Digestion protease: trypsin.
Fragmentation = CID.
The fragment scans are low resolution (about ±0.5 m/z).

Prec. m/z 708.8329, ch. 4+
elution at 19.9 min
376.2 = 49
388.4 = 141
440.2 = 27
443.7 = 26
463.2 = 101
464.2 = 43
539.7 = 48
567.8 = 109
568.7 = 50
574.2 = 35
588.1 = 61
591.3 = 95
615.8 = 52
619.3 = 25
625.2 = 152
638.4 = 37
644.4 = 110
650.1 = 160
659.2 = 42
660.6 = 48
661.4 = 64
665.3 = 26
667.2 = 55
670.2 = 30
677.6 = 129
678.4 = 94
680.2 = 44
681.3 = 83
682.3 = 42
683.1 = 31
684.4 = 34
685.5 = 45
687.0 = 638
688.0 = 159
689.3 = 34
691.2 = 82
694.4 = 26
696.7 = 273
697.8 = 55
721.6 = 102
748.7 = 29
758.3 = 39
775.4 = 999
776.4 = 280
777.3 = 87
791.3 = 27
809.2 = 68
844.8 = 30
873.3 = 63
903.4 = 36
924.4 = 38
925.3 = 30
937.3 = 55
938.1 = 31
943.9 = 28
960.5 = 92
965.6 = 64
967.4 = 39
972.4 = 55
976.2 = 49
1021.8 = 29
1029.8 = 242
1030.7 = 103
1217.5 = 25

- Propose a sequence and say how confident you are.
  GRPEGPSQDSSRHPQAGQGQPSQSGSGR
Confidence: very high, 99%
Runners-up: none in contention

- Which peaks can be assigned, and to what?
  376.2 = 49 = y4
388.4 = 141 = y8^2+
440.2 = 27 = b4
443.7 = 26 = ?
463.2 = 101 = y5
464.2 = 43 = y5 M+1
539.7 = 48 = ?
567.8 = 109 = ?
568.7 = 50 = ?
574.2 = 35 = y6-NH3
588.1 = 61 = ?
591.3 = 95 = y6
615.8 = 52 = ?
619.3 = 25 = ?
625.2 = 152 = b18^3+
638.4 = 37 = ?
644.4 = 110 = ?
650.1 = 160 = ?
659.2 = 42 = ?
660.6 = 48 = ?
661.4 = 64 = ?
665.3 = 26 = ?
667.2 = 55 = ?
670.2 = 30 = ?
677.6 = 129 = ?
678.4 = 94 = ?
680.2 = 44 = ?
681.3 = 83 = b7
682.3 = 42 = b7 M+1
683.1 = 31 = ?
684.4 = 34 = ?
685.5 = 45 = ?
687.0 = 638 = b20^3+
688.0 = 159 = ?
689.3 = 34 = ?
691.2 = 82 = ?
694.4 = 26 = ?
696.7 = 273 = b13^2+
697.8 = 55 = ?
721.6 = 102 = y15^2+
748.7 = 29 = ?
758.3 = 39 = ?
775.4 = 999 = y8
776.4 = 280 = y8 M+1
777.3 = 87 = ?
791.3 = 27 = ?
809.2 = 68 = ?
844.8 = 30 = ?
873.3 = 63 = ?
903.4 = 36 = y9
924.4 = 38 = b9
925.3 = 30 = ?
937.3 = 55 = ?
938.1 = 31 = ?
943.9 = 28 = ?
960.5 = 92 = y10
965.6 = 64 = b19^2+
967.4 = 39 = ?
972.4 = 55 = ?
976.2 = 49 = ?
1021.8 = 29 = ?
1029.8 = 242 = b20^2+
1030.7 = 103 = ?
1217.5 = 25 = ?

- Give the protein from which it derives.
  Filaggrin family member 2 (Flg2, A0AAA9WWH7), residues 4660 to 4687.